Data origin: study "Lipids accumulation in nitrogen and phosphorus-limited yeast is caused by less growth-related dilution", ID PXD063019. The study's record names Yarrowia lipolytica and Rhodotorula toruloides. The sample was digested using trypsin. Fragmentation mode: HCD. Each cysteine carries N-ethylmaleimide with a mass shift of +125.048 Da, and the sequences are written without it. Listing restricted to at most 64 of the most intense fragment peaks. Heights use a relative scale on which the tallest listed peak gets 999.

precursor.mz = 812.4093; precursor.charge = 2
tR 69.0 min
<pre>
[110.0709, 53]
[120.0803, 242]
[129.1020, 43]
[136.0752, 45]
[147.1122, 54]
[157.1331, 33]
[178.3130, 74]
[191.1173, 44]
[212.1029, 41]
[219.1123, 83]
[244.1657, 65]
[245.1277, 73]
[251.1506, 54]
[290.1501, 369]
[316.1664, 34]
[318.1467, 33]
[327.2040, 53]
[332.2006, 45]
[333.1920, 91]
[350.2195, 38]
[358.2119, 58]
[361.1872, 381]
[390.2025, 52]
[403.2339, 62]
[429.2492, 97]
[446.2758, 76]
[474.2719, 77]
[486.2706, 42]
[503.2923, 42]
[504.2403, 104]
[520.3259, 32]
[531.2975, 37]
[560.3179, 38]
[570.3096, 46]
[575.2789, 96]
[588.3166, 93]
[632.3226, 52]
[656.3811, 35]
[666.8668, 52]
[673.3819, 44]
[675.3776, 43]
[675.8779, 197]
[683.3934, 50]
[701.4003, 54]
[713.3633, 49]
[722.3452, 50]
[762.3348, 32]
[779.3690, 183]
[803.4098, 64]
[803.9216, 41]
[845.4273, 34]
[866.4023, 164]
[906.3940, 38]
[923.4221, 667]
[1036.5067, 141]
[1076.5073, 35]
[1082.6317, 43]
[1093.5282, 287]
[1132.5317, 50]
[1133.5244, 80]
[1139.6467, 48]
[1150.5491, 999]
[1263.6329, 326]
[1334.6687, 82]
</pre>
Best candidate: AAFALGGLGSGFANNEK - firm
Formula: C72H110N20O23
Share of listed intensity explained: 78%
Cleavages seen: 13 of 16
Neutral mass: 1622.804 Da
Fragment matches:
immonium F: 120.0803
y1-H2O+: 129.1020
y1+: 147.1122
int. AF-CO: 191.1173
int. AF: 219.1123
b3+: 290.1501
a4+: 333.1920
b4+: 361.1872
y3+: 390.2025
int. AFAL: 403.2339
a5+: 446.2758
b5+: 474.2719
y4+: 504.2403
b6+: 531.2975
a7+: 560.3179
b7-H2O+: 570.3096
y5+: 575.2789
b7+: 588.3166
y13++: 632.3226
b8-H2O+: 683.3934
b8+: 701.4003
y6+: 722.3452
y7-NH3+: 762.3348
y7+: 779.3690
precursor-H2O++: 803.4098
y8+: 866.4023
y9-NH3+: 906.3940
y9+: 923.4221
y10+: 1036.5067
y11-NH3+: 1076.5073
y11+: 1093.5282
y12-H2O+: 1132.5317
y12-NH3+: 1133.5244
y12+: 1150.5491
y13+: 1263.6329
y14+: 1334.6687